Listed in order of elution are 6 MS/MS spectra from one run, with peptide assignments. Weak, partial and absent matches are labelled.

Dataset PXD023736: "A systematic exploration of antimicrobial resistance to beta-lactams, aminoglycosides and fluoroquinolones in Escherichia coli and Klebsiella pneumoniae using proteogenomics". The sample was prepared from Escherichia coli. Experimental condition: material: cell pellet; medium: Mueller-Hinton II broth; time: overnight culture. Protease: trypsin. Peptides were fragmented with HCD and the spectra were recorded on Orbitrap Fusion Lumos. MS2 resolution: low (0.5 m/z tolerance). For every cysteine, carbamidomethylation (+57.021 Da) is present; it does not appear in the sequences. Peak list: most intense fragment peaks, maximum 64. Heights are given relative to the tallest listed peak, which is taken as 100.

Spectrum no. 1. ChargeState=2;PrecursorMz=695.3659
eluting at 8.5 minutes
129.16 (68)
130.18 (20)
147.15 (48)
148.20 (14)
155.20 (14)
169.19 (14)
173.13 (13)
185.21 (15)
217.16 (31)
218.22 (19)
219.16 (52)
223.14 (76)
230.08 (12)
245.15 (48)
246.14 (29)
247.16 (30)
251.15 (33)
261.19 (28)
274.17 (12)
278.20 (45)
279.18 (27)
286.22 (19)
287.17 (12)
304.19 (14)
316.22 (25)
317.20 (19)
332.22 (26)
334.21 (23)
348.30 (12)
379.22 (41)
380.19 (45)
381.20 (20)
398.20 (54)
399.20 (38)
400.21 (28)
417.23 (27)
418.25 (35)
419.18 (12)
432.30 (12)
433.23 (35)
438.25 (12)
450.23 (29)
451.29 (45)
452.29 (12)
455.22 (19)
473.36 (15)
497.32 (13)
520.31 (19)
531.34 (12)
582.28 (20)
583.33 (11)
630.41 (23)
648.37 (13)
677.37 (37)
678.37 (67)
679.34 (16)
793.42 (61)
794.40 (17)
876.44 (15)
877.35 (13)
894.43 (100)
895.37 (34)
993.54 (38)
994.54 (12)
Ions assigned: none made
Ranking: no reliable match

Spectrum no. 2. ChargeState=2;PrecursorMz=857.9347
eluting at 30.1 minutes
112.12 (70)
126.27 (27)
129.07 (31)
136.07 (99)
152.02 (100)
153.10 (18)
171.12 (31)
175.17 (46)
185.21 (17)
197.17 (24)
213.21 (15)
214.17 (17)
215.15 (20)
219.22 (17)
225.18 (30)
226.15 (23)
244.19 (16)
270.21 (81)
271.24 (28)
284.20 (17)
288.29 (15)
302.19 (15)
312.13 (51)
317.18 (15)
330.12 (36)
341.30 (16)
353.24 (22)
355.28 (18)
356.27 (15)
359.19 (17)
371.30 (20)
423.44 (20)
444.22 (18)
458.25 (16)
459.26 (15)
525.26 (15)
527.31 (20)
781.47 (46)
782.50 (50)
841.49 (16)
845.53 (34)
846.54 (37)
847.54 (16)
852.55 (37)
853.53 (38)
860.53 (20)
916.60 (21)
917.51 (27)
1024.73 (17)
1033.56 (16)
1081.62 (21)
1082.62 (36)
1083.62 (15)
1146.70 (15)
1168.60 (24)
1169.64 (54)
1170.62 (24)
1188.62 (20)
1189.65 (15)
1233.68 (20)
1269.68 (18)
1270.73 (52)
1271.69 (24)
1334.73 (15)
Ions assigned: none made
Ranking: not identified

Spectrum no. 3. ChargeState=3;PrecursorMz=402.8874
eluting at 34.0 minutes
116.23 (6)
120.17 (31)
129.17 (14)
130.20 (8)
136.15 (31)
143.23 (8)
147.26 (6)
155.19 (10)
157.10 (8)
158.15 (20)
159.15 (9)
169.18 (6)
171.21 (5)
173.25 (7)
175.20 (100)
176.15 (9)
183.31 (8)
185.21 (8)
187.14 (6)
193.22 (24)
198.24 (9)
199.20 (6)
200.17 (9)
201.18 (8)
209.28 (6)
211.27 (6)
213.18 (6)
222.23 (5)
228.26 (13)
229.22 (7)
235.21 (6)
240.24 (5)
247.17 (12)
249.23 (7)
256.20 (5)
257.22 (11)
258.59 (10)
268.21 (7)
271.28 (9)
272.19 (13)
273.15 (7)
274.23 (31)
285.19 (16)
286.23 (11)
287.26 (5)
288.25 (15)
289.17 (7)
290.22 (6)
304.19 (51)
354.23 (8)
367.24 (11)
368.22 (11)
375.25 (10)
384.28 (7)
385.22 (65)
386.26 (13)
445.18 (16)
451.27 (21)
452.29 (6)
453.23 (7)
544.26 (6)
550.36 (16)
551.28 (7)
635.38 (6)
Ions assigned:
y1 175.20
y2 288.25
y3 451.27
y4 550.36
b2 285.19
b3 445.18
b4 544.26
y1-18 157.10
y1-17 158.15
a2 257.22
immonium F 120.17
immonium Y 136.15
y3+i 452.29
y4+i 551.28
Ranking:
* FHCVLVYLR (prob. 95%)
Precursor mass error: +2.0 ppm
Matched intensity: 36%
Protein's organism: Escherichia coli

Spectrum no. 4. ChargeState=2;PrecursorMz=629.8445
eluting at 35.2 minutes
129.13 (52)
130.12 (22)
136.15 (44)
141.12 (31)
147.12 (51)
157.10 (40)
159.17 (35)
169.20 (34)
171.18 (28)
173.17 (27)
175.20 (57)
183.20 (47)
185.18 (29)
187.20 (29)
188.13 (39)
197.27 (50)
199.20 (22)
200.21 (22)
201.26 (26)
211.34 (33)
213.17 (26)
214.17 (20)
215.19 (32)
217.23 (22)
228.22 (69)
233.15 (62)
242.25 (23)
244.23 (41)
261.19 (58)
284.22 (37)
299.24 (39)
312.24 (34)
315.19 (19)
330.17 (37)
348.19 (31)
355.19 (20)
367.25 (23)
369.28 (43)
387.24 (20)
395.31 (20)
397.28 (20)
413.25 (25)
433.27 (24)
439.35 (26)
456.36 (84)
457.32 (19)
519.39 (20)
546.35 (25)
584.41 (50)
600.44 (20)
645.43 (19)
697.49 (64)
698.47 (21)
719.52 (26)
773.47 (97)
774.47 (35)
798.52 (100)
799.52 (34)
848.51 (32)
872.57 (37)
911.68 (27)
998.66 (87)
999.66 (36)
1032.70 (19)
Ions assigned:
y1 175.20
y4 456.36
y5 584.41
y6 697.49
y7 798.52
y8 911.68
y9 998.66
b2 261.19
b3 348.19
y2-18 228.22
y4-17 439.35
b3-18 330.17
a2 233.15
a4 433.27
y4+i 457.32
y6+i 698.47
y7+i 799.52
y9+i 999.66
Ranking:
* MESLTLQPIAR (prob. 98%)
Precursor mass error: -0.5 ppm
Matched intensity: 38%
Protein's organism: Escherichia coli

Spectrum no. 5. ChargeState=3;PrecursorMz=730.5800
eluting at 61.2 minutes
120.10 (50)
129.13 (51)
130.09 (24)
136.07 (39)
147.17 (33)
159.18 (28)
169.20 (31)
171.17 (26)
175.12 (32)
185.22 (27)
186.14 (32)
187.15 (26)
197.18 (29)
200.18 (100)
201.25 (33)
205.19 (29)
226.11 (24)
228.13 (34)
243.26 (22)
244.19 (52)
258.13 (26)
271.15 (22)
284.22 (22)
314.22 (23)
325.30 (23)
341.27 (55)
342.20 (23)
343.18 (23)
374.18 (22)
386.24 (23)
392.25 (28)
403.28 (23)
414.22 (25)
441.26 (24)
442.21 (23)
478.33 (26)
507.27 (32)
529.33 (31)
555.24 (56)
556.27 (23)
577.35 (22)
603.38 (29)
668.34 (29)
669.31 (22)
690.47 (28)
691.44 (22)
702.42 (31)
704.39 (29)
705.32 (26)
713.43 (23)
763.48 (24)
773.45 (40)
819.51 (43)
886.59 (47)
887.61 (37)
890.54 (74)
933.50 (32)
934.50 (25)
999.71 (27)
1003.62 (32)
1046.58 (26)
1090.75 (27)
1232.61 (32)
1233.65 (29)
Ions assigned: none made
Ranking: no peptide assigned

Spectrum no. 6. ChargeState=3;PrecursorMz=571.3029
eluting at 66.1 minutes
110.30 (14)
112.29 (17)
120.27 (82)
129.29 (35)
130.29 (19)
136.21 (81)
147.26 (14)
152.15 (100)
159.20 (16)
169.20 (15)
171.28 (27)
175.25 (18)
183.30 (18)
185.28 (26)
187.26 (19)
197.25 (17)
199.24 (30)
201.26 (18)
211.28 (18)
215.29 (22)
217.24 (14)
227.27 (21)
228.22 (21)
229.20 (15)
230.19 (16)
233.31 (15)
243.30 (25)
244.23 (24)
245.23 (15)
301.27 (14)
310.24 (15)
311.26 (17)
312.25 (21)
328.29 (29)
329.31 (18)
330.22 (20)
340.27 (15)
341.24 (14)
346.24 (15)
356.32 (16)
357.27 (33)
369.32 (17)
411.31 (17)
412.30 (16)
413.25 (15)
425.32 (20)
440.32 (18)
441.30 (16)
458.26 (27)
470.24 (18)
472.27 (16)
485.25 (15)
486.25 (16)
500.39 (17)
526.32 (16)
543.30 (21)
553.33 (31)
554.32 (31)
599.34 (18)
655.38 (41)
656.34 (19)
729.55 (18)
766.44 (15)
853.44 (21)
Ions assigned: none made
Ranking: no reliable match